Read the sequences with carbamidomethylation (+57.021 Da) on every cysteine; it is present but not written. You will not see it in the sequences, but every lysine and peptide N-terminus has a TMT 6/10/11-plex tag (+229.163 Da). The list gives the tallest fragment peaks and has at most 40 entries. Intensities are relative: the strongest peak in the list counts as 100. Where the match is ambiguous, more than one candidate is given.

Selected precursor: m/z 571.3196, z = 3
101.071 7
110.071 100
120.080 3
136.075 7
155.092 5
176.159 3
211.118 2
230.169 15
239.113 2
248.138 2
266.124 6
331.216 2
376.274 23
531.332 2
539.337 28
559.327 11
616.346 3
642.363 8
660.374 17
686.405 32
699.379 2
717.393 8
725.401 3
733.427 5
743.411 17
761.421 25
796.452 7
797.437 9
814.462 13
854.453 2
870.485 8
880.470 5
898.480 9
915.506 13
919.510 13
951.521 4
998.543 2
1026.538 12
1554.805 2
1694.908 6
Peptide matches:
- TEVTTHQFYK | 0.99
PTMs: only the fixed ones | Monoisotopic mass: 1710.9347 Da | Precursor mass error: +1.3 ppm | Matched intensity: 86% | Backbone bonds with an ion: 8 of 9 | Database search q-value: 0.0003 | Measured neutral mass: 1710.937 Da
Peak labels:
immonium Q: 101.071
immonium H: 110.071
immonium F: 120.080
immonium Y: 136.075
internal TH-CO: 211.118
whole tag: 230.169
internal TH: 239.113
internal HQ: 266.124
b1: 331.216
y1: 376.274
a3: 531.332
y2: 539.337
b3: 559.327
b4-H2O: 642.363
b4: 660.374
y3: 686.405
a5: 733.427
b5-H2O: 743.411
b5: 761.421
y4-H2O: 796.452
y4-NH3: 797.437
y4: 814.462
a6: 870.485
b6-H2O: 880.470
b6: 898.480
y5: 951.521
a7: 998.543
b7: 1026.538

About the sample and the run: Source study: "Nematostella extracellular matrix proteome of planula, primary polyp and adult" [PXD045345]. Sample source (organism): Nematostella vectensis. Mesoglea decellularized with N-lauryl-sarcosinate and water washes; proteins solubilized in 1 M DTT at 90 °C, TCA precipitated, SP3 trypsin digestion, TMT10plex labelling pooled as TMT9plex, offline high pH RP fractionation, LC-MS/MS on Q Exactive. Sample conditions: material: decellularized mesoglea (extracellular matrix). Proteolysis: trypsin. Spectrometer: Q Exactive.